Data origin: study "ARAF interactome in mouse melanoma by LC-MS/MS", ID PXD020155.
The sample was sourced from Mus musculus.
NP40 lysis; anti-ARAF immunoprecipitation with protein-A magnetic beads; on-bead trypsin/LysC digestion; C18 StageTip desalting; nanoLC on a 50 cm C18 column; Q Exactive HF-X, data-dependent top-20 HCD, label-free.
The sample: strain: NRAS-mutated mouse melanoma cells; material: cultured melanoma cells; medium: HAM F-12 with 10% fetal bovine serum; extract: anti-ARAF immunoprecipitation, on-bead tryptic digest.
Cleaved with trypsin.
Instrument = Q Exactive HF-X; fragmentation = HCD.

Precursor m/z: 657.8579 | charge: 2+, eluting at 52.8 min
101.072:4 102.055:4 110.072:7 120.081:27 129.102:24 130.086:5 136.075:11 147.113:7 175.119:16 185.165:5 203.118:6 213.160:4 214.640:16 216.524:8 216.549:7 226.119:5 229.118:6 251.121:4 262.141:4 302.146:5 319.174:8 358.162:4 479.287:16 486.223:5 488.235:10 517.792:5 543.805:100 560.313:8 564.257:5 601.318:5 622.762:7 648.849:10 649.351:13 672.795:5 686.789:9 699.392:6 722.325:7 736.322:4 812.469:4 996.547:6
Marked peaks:
| m/z | ion |
|---|---|
| 101.07 | immonium Q |
| 102.06 | immonium E |
| 175.12 | y1 |
| 229.12 | b2 |
| 302.15 | y3-NH3 |
| 319.17 | y3 |
| 358.16 | b3 |
| 479.29 | y8++ |
| 486.22 | b4 |
| 543.81 | y9++ |
| 560.31 | y5 |
| 601.32 | y10++ |
| 648.85 | precursor-H2O++ |
| 649.35 | precursor-NH3++ |
| 699.39 | y6-NH3 |
| 812.47 | y7-NH3 |
| 996.55 | b8 |
Shortlist:
  IDEQLRQIGSR: 99%
Molecular formula: C54H95N19O19
Monoisotopic mass: 1313.7052 Da
Mass error: -3.0 ppm
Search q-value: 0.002
Protein match: Isoform A of RNA-binding protein FXR1 (Fxr1, Q61584-2)
Residues: 371-381
Species: Mus musculus
Observed mass: 1313.701 Da
Cleavage: one end was not made by the enzyme
Residues whose order the peaks leave open: L5-R6, Q7-I8, G9-S10